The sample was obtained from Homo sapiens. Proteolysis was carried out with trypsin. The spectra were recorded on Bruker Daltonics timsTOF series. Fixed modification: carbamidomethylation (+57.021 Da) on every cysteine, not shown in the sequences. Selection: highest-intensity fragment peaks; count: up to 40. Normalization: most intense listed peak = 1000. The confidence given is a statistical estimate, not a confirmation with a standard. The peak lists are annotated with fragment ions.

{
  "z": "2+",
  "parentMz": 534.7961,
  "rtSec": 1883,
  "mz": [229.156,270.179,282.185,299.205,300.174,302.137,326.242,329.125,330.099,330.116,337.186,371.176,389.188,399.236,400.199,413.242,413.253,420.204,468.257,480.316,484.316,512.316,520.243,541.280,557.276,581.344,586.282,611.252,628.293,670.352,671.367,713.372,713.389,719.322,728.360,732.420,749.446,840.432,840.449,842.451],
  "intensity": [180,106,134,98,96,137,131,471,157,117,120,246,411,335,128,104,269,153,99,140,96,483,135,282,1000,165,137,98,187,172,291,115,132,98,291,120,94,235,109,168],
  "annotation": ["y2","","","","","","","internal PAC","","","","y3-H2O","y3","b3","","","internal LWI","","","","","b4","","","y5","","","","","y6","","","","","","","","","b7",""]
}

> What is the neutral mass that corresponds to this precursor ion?
1067.578 Da, i.e. (m/z − 1.00728) × 2.

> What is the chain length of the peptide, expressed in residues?
Its length is 9 residues.

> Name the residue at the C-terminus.
Leucine or isoleucine (L/I)

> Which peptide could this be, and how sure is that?
- VLWIPACPL (0.98)

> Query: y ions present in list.
y2, y3, y5 and y6.

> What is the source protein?
Disks large homolog 5 (DLG5, Q8TDM6), residues 1911 to 1919.